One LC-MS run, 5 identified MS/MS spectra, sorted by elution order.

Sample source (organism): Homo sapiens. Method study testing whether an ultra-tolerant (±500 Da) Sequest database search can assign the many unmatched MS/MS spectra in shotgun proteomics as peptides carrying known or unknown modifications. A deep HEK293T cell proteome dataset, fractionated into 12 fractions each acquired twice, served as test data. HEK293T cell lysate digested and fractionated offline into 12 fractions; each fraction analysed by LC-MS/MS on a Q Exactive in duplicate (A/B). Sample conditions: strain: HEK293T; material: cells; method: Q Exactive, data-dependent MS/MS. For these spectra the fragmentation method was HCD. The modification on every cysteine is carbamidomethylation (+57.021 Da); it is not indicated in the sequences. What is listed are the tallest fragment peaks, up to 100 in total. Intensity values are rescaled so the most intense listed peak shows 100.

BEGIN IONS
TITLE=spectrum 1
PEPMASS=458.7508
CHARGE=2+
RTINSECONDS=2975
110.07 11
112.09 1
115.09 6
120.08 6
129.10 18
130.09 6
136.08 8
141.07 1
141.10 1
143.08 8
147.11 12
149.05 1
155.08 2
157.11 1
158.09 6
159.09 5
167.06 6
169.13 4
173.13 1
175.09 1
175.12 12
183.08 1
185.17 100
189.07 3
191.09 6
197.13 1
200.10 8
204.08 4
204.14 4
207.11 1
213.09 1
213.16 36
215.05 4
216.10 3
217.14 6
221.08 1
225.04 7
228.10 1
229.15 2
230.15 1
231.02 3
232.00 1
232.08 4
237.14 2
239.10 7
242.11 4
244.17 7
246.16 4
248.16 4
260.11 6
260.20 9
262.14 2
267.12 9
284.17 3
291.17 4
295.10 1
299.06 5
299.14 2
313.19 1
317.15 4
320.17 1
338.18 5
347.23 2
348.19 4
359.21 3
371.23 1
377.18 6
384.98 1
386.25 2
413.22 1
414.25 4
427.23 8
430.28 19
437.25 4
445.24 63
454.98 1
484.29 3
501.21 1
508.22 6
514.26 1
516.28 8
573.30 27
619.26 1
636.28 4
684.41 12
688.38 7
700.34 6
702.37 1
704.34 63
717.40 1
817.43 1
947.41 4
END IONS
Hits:
* VIMGAPGSGK 99%
Interpreted peaks:
* 147.11 = y1+
* 204.14 = y2+
* 291.17 = y3+
* 348.19 = y4+
* 445.24 = y5+
* 516.28 = y6+
* 573.30 = y7+
* 704.34 = y8+
* 817.43 = y9+
* 213.16 = b2+
* 129.10 = y1-H2O+
* 130.09 = y1-NH3+
* 427.23 = y5-H2O+
* 185.17 = a2+
* 155.08 = internal PG
* 189.07 = internal MG
* 242.11 = internal PGS
* 260.11 = internal MGA
* 299.14 = internal PGSG

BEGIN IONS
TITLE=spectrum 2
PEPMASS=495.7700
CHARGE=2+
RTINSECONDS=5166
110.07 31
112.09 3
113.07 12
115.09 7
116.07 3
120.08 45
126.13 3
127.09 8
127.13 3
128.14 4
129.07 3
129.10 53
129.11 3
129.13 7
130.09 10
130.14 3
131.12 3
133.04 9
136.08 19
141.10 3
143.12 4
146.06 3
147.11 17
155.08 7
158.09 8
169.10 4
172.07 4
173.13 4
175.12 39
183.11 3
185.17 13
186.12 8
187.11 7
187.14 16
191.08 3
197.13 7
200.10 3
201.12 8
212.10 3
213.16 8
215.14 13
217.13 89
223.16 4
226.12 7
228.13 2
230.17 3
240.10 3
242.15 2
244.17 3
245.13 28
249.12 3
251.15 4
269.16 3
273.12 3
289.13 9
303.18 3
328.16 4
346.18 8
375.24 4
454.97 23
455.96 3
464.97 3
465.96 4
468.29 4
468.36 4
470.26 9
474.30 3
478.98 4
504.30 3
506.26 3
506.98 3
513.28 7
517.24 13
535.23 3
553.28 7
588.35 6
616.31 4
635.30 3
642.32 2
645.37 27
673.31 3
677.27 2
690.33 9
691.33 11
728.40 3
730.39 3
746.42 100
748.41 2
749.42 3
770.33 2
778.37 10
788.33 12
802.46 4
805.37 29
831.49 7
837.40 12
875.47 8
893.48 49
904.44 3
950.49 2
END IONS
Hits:
* PFTGNVSIR 90%
Interpreted peaks:
* 175.12 = y1+
* 375.24 = y3+
* 474.30 = y4+
* 588.35 = y5+
* 645.37 = y6+
* 746.42 = y7+
* 893.48 = y8+
* 245.13 = b2+
* 346.18 = b3+
* 517.24 = b5+
* 616.31 = b6+
* 158.09 = y1-NH3+
* 728.40 = y7-H2O+
* 875.47 = y8-H2O+
* 328.16 = b3-H2O+
* 217.13 = a2+
* 169.10 = internal VS-H2O
* 172.07 = internal GN
* 173.13 = internal SI-CO
* 183.11 = internal SI-H2O
* 187.11 = internal VS
* 201.12 = internal SI
* 249.12 = internal FT
* 273.12 = internal TGN
* 112.09 = R-NH3 immonium
* 120.08 = F immonium

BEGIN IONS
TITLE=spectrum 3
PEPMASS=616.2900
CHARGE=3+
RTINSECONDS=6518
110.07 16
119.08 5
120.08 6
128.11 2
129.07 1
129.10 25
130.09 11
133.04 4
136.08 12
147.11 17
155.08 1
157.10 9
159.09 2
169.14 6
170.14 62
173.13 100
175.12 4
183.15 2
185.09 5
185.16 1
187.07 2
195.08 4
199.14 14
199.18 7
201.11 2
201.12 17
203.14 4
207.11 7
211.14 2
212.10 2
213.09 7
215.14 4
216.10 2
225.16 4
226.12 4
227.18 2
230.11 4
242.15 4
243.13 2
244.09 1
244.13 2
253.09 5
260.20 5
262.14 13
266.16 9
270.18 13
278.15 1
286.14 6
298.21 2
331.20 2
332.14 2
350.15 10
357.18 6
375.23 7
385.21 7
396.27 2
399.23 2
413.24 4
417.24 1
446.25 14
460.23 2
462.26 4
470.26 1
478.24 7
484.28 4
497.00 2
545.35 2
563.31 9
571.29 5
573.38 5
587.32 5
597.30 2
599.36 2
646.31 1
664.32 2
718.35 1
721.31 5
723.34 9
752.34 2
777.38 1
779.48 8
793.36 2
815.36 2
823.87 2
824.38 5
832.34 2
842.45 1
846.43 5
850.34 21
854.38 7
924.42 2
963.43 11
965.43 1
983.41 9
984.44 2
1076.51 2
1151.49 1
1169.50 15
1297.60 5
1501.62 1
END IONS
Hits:
* SLPDHKWEMCTSIDK 99%
Interpreted peaks:
* 147.11 = y1+
* 262.14 = y2+
* 375.23 = y3+
* 462.26 = y4+
* 563.31 = y5+
* 723.34 = y6+
* 854.38 = y7+
* 983.41 = y8+
* 1169.50 = y9+
* 1297.60 = y10+
* 823.87 = y13++
* 201.12 = b2+
* 793.36 = b13++
* 129.10 = y1-H2O+
* 130.09 = y1-NH3+
* 244.13 = y2-H2O+
* 1151.49 = y9-H2O+
* 815.36 = y13-NH3++
* 846.43 = b7-H2O+
* 173.13 = a2+
* 270.18 = a3+
* 350.15 = internal PDH
* 478.24 = internal PDHK
* 664.32 = internal PDHKW
* 110.07 = H immonium
* 133.04 = C(cam) immonium
* 159.09 = W immonium

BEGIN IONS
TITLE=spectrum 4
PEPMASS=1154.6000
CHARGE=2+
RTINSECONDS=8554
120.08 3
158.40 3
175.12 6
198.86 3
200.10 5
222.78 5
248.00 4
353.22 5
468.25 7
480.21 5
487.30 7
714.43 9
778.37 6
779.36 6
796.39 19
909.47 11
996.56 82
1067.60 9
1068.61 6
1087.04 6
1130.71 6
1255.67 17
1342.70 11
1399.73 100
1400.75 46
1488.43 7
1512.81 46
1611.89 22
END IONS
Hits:
* AQEDGPVVIGSTSAPGQGGILAQR 90%
Interpreted peaks:
* 175.12 = y1+
* 487.30 = y4+
* 714.43 = y7+
* 996.56 = y10+
* 1067.60 = y11+
* 1255.67 = y13+
* 1342.70 = y14+
* 1399.73 = y15+
* 1512.81 = y16+
* 1611.89 = y17+
* 200.10 = b2+
* 796.39 = b8+
* 909.47 = b9+
* 778.37 = b8-H2O+
* 779.36 = b8-NH3+
* 353.22 = internal GPVV

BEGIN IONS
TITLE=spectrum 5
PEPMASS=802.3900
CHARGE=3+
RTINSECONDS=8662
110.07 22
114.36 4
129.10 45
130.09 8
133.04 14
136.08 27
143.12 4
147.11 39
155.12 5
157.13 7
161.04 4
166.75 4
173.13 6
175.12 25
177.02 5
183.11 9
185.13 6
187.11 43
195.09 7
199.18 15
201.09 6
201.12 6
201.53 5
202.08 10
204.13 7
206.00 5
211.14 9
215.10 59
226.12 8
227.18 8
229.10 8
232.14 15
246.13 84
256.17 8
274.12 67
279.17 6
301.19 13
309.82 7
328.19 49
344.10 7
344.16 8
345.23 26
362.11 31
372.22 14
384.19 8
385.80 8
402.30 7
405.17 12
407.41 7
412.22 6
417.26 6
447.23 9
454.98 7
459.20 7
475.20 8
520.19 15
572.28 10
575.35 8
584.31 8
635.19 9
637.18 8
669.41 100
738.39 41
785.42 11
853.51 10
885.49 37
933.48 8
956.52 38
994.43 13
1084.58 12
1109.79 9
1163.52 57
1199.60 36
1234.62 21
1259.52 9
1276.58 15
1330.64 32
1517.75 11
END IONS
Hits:
* SEETQVKCLMDQATDPNILGR 90%
Interpreted peaks:
* 175.12 = y1+
* 232.14 = y2+
* 345.23 = y3+
* 669.41 = y6+
* 885.49 = y8+
* 956.52 = y9+
* 1084.58 = y10+
* 1199.60 = y11+
* 1330.64 = y12+
* 520.19 = internal CLMD
* 133.04 = C(cam) immonium